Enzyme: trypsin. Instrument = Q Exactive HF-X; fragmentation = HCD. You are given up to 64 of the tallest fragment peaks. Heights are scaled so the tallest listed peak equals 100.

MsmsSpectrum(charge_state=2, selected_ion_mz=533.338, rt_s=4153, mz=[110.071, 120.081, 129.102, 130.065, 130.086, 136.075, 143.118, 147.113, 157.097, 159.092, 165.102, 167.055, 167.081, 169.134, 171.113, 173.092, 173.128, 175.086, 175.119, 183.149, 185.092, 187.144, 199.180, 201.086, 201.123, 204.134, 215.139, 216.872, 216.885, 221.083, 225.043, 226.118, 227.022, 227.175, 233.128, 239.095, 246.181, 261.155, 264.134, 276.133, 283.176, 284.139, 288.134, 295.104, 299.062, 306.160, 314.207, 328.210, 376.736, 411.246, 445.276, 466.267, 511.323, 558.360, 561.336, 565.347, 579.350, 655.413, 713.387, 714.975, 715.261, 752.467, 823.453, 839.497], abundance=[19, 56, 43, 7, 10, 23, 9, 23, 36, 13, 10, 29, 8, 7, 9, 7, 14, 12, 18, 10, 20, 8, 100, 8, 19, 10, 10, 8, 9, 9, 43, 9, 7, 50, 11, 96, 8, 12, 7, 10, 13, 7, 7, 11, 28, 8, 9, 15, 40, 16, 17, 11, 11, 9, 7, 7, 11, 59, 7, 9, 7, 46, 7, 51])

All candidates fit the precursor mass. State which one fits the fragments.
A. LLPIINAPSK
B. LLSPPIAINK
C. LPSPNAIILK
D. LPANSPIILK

Answer: B (LLSPPIAINK).

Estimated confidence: very high
Peaks accounted for: 199.18 a2, 655.41 y6, 839.50 y8, 227.18 b2, 752.47 y7, 129.10 y1-H2O, 376.74 y7^2, 147.11 y1, 445.28 y4, 411.25 y8-H2O^2, 328.21 y6^2, 261.16 y2, 130.09 y1-NH3, 558.36 y5, 314.21 b3